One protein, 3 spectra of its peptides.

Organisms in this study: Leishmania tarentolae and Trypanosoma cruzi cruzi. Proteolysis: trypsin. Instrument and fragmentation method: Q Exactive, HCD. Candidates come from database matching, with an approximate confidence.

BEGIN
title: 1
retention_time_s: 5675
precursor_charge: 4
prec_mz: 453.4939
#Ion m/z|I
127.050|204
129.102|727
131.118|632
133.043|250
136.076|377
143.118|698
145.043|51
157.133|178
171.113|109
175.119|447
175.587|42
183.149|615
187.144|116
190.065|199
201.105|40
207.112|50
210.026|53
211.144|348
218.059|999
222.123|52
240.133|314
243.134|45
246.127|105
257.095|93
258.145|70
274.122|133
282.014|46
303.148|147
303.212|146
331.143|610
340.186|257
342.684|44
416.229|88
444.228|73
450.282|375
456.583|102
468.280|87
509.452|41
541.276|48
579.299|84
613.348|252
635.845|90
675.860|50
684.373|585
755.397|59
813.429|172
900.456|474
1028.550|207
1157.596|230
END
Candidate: LC(+57.02)GLPLEKSEAYFKR (99%)
Explained peaks:
y1: 175.119
y2: 303.212
y3: 450.282
y4: 613.348
y5: 684.373
y6: 813.429
y7: 900.456
y8: 1028.550
y9: 1157.596
y9++: 579.299
y10++: 635.845
y11+++: 456.583
b2: 274.122
b3: 331.143
b4: 444.228
b5: 541.276
y11-NH3++: 675.860
a2: 246.127
a3: 303.148
a4: 416.229
GL-CO internal: 143.118
GL internal: 171.113
LP-CO internal: 183.149
C(+57.02)G-CO internal: 190.065
LP internal: 211.144
C(+57.02)G internal: 218.059
EK-H2O internal: 240.133
LE internal: 243.134
EK internal: 258.145
PLE internal: 340.186
PLEK internal: 468.280
Imm-C(cam): 133.043
Imm-Y: 136.076

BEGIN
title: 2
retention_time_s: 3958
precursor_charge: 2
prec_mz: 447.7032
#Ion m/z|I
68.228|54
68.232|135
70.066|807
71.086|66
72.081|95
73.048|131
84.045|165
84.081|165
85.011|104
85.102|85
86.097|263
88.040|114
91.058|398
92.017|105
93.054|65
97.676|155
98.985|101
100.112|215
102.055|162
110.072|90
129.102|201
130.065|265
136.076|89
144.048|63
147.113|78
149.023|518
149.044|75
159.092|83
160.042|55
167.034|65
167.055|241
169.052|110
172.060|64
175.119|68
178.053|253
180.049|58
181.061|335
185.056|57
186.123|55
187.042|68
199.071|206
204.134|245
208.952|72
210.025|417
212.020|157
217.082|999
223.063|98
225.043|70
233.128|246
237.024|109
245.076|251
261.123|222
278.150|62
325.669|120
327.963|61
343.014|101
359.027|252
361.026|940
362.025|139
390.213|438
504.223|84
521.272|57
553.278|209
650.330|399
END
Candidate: DEPYWGK (99%)
Explained peaks:
y1: 147.113
y2: 204.134
y3: 390.213
y4: 553.278
y5: 650.330
y5++: 325.669
b2: 245.076
y1-H2O: 129.102
y2-H2O: 186.123
a1: 88.040
a2: 217.082
PYWG internal: 504.223
Imm-P: 70.066
Imm-E-H2O: 84.045
Imm-K-NH3: 84.081
Imm-E: 102.055
Imm-Y: 136.076
Imm-W: 159.092

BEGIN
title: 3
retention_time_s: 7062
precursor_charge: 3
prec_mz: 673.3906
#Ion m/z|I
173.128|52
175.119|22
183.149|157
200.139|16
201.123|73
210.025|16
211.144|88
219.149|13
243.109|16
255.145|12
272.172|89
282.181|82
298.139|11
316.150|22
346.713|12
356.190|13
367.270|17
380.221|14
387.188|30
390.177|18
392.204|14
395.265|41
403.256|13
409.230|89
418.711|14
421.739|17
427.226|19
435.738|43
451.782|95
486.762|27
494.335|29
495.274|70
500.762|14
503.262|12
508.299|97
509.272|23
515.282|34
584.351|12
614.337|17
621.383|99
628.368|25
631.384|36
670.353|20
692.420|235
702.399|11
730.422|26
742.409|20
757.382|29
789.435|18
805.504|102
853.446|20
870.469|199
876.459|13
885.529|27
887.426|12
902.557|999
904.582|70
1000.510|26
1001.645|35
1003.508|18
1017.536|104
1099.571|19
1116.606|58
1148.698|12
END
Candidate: ISDAKLNQFVPLALVHPR (99%)
Explained peaks:
y1: 175.119
y2: 272.172
y3: 409.230
y4: 508.299
y5: 621.383
y6: 692.420
y6++: 346.713
y7: 805.504
y7++: 403.256
y8: 902.557
y8++: 451.782
y10: 1148.698
b2: 201.123
b3: 316.150
b4: 387.188
b5: 515.282
b6: 628.368
b7: 742.409
b8: 870.469
b8++: 435.738
b9: 1017.536
b9++: 509.272
b10: 1116.606
y2-NH3: 255.145
y3-NH3: 392.204
y8-NH3: 885.529
b3-H2O: 298.139
b8-NH3: 853.446
b8-NH3++: 427.226
b9-NH3: 1000.510
b9-NH3++: 500.762
b10-NH3: 1099.571
a2: 173.128
PL-CO internal: 183.149
AK internal: 200.139
PL internal: 211.144
NQ internal: 243.109
PLA internal: 282.181
LNQ internal: 356.190
NQF internal: 390.177
PLAL internal: 395.265
PLALV internal: 494.335
LNQF internal: 503.262

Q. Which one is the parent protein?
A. Mitochondrial RNA binding complex 1 subunit (LtaPh_2119400, A0A640KLW5, Leishmania tarentolae).

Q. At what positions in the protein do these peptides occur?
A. ISDAKLNQFVPLALVHPR (33-50), DEPYWGK (98-104), LCGLPLEKSEAYFKR (191-205).

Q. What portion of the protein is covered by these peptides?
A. Of 340 residues, they cover 40 (12%).